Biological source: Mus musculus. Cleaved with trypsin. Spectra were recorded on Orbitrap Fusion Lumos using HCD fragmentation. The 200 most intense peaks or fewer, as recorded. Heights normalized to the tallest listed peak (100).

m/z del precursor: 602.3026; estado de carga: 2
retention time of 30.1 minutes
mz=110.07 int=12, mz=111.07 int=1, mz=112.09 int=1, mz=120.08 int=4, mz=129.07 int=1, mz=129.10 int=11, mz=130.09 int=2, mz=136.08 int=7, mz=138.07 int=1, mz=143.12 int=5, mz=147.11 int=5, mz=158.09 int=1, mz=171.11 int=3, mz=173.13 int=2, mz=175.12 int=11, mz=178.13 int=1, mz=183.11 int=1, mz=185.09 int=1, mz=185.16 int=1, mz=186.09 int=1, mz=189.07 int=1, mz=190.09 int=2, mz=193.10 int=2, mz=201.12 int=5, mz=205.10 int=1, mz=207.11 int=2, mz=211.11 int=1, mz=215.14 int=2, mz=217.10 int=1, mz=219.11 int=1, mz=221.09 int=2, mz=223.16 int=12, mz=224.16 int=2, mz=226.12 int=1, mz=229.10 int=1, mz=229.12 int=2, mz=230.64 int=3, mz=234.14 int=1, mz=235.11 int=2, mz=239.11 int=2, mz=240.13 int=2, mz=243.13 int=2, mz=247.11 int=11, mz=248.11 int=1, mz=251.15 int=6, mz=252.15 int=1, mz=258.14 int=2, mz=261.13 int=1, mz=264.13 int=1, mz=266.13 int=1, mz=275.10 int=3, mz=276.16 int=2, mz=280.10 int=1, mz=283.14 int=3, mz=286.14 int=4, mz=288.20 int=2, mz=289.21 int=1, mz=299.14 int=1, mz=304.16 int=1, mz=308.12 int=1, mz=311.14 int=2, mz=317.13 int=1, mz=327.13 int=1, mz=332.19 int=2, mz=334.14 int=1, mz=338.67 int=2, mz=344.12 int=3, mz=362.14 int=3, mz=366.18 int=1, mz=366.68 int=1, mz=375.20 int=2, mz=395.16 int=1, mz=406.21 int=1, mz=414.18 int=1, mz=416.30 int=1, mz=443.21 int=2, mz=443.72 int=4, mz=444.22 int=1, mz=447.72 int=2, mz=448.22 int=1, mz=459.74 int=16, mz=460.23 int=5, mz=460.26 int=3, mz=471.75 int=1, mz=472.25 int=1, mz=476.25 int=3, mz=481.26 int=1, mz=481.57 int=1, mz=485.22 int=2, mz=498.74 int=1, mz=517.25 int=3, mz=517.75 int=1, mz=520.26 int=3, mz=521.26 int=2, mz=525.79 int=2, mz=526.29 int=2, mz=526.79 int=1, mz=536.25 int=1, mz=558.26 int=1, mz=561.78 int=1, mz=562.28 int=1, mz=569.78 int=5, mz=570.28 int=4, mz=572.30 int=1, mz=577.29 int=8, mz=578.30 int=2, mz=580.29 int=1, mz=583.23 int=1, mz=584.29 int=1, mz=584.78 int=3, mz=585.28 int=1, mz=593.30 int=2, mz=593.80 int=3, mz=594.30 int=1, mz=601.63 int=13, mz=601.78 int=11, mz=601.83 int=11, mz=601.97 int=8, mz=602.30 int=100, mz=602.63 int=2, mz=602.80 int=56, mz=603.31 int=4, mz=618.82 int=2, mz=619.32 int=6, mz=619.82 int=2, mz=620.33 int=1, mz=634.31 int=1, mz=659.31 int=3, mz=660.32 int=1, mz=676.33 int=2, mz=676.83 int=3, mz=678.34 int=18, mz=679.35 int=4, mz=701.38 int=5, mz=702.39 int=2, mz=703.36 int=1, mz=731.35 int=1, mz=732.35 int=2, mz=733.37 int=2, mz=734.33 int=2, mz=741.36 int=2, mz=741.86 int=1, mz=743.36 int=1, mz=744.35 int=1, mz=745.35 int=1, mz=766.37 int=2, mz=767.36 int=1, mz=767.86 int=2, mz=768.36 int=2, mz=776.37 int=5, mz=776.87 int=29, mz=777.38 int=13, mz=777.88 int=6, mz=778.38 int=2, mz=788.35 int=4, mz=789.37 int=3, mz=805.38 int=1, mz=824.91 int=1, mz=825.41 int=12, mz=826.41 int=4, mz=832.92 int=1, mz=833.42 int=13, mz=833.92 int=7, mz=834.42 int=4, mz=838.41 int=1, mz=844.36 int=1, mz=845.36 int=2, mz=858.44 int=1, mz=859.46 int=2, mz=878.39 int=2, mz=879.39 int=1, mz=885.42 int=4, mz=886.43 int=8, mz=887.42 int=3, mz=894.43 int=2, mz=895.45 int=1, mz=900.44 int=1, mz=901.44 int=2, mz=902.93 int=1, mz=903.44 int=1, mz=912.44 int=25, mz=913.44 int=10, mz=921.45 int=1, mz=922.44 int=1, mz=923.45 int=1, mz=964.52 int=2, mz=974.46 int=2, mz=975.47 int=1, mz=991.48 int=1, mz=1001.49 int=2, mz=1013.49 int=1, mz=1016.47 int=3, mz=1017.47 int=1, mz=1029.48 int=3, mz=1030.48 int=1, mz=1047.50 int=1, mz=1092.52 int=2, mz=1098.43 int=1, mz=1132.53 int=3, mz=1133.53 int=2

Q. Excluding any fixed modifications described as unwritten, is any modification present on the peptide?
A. No, none to report.

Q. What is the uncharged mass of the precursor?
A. Mass (neutral) 1202.591 Da, computed as (m/z − 1.00728) × 2.

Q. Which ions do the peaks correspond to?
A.
602.30 → precursor++
602.80 → precursor++ iso1
459.74 → y7++
175.12 → y1
143.12 → a2
286.14 → b3
788.35 → y6-NH3
603.31 → precursor++ iso2
171.11 → b2
659.31 → y5-NH3
460.26 → y3
517.25 → y8++
1016.47 → y8-NH3
1029.48 → b9
338.67 → y5++
258.14 → a3
676.33 → y5
901.44 → y7-NH3
1001.49 → a9
304.16 → y2
158.09 → y1-NH3
1030.48 → b9 iso1
1017.47 → y8-NH3 iso1
558.26 → y4-NH3
805.38 → y6
112.09 → immonium R-NH3
660.32 → y5-NH3 iso1
517.75 → y8++ iso1
900.44 → b8

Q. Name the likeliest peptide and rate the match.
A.
  GLDLETDRER (99%)

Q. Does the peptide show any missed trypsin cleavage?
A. 1 missed, following R8.

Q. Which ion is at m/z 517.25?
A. At m/z 517.25 the ion is y8++, which denotes the last 8 residues (DLETDRER), charge 2+.